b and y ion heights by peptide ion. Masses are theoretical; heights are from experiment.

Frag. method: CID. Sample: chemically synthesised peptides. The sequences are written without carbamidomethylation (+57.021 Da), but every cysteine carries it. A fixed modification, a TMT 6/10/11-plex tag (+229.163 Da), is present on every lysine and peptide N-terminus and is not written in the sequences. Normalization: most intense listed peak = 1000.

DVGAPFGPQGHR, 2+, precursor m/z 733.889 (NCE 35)
312.18 20 <y(2)>
345.20 560 <b(1)>
369.20 20 <y(3)>
399.70 10 <y(7)++>
444.27 160 <b(2)>
448.23 20 <y(8)++>
497.26 10 <y(4)>
501.29 350 <b(3)>
561.79 60 <y(11)++>
572.32 580 <b(4)>
594.31 80 <y(5)>
646.83 130 <b(11)++>
651.33 210 <y(6)>
669.38 210 <b(5)>
798.40 60 <y(7)>
816.45 160 <b(6)>
873.47 110 <b(7)>
895.45 1000 <y(8)>
966.49 150 <y(9)>
1023.51 560 <y(10)>
1098.58 70 <b(9)>
1122.58 400 <y(11)>
1155.60 80 <b(10)>
1292.66 240 <b(11)>

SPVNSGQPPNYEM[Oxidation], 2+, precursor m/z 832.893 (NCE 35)
317.20 10 <b(1)>
458.16 10 <y(3)>
513.32 30 <b(3)>
627.37 30 <b(4)>
669.25 20 <y(5)>
714.40 20 <b(5)>
766.31 890 <y(6)>
771.42 80 <b(6)>
894.37 10 <y(7)>
899.48 1000 <b(7)>
951.39 10 <y(8)>
996.53 10 <b(8)>
1038.42 20 <y(9)>
1152.46 20 <y(10)>
1207.63 10 <b(10)>
1370.69 10 <b(11)>

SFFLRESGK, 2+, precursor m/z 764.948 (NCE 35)
317.20 267 <b(1)>
325.19 12 <y(4)++>
376.28 326 <y(1)>
403.24 58 <y(5)++>
433.30 337 <y(2)>
440.77 58 <b(5)++>
459.78 70 <y(6)++>
464.27 244 <b(2)>
505.29 58 <b(6)++>
520.33 1000 <y(3)>
533.32 128 <y(7)++>
548.80 35 <b(7)++>
577.31 116 <b(8)++>
606.85 256 <y(8)++>
611.34 326 <b(3)>
649.37 849 <y(4)>
724.42 535 <b(4)>
805.47 209 <y(5)>
880.52 523 <b(5)>
918.56 314 <y(6)>
1009.57 500 <b(6)>
1065.63 244 <y(7)>
1096.60 105 <b(7)>
1153.62 349 <b(8)>
1212.69 233 <y(8)>

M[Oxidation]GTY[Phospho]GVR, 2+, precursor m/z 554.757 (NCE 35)
175.12 500 <y(1)>
274.19 30 <y(2)>
287.62 50 <y(4)++>
331.21 70 <y(3)>
377.21 400 <b(1)>
434.23 60 <b(2)>
535.27 70 <b(3)>
574.24 70 <y(4)>
675.29 70 <y(5)>
732.31 590 <y(6)>
778.30 80 <b(4)>
835.33 180 <b(5)>
934.39 1000 <b(6)>

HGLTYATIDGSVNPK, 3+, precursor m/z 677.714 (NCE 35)
294.19 26 <y(3)++>
376.28 269 <y(1)>
401.23 26 <b(5)++>
436.75 26 <b(6)++>
473.33 654 <y(2)>
487.27 77 <b(7)++>
529.81 13 <y(8)++>
537.33 13 <b(3)>
543.81 38 <b(8)++>
580.33 26 <y(9)++>
587.37 590 <y(3)>
601.32 256 <b(9)++>
629.84 218 <b(10)++>
638.38 38 <b(4)>
686.44 90 <y(4)>
697.38 13 <y(11)++>
722.89 192 <b(12)++>
773.47 38 <y(5)>
779.91 1000 <b(13)++>
801.45 26 <b(5)>
828.43 397 <b(14)++>
830.49 77 <y(6)>
872.48 38 <b(6)>
945.52 90 <y(7)>
973.53 26 <b(7)>
1086.61 26 <b(8)>
1201.64 26 <b(9)>

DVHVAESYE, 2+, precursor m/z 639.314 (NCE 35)
311.12 129 <y(2)>
340.70 186 <b(4)++>
345.20 100 <b(1)>
376.22 343 <b(5)++>
398.16 71 <y(3)>
440.74 628 <b(6)++>
444.27 86 <b(2)>
467.22 29 <y(8)++>
484.26 1000 <b(7)++>
527.20 71 <y(4)>
565.79 186 <b(8)++>
581.32 343 <b(3)>
598.24 114 <y(5)>
680.39 400 <b(4)>
697.30 43 <y(6)>
751.43 300 <b(5)>
834.36 29 <y(7)>
880.47 300 <b(6)>
933.43 43 <y(8)>
967.50 100 <b(7)>

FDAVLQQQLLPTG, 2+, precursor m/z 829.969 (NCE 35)
274.14 280 <y(3)>
387.22 60 <y(4)>
628.37 40 <y(6)>
662.37 60 <b(4)>
756.43 50 <y(7)>
775.46 60 <b(5)>
884.48 20 <y(8)>
903.51 60 <b(6)>
997.57 40 <y(9)>
1031.57 40 <b(7)>
1159.63 30 <b(8)>
1272.71 120 <b(9)>
1385.80 1000 <b(10)>

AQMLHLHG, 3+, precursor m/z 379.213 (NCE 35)
213.10 190 <y(2)>
232.12 190 <y(4)++>
288.67 100 <y(5)++>
301.21 30 <b(1)>
326.18 150 <y(3)>
354.19 1000 <y(6)++>
405.73 130 <b(5)++>
429.27 450 <b(2)>
462.27 110 <b(6)++>
463.24 530 <y(4)>
530.80 80 <b(7)++>
560.31 560 <b(3)>
576.33 170 <y(5)>
673.39 120 <b(4)>
707.37 30 <y(6)>

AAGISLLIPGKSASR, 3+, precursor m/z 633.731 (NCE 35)
301.21 70 <b(1)>
333.19 10 <y(3)>
372.24 80 <b(2)>
389.24 10 <y(5)++>
417.75 20 <y(6)++>
420.22 30 <y(4)>
429.27 110 <b(3)>
466.28 680 <y(7)++>
522.82 110 <y(8)++>
542.35 190 <b(4)>
579.36 80 <y(9)++>
679.42 110 <y(11)++>
735.96 30 <y(12)++>
740.49 50 <b(11)++>
742.47 490 <b(6)>
764.47 110 <y(13)++>
777.48 50 <y(5)>
784.00 10 <b(12)++>
799.99 190 <y(14)++>
819.52 40 <b(13)++>
834.50 70 <y(6)>
855.55 520 <b(7)>
863.04 140 <b(14)++>
931.55 1000 <y(7)>
968.63 190 <b(8)>
1044.64 100 <y(8)>
1157.72 30 <y(9)>
1270.80 10 <y(10)>
1357.84 20 <y(11)>

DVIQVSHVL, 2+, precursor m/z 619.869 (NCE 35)
368.23 30 <y(3)>
444.27 10 <b(2)>
455.26 40 <y(4)>
504.79 910 <b(7)++>
554.33 1000 <y(5)>
557.35 30 <b(3)>
685.41 60 <b(4)>
784.48 140 <b(5)>
871.51 210 <b(6)>
1008.57 20 <b(7)>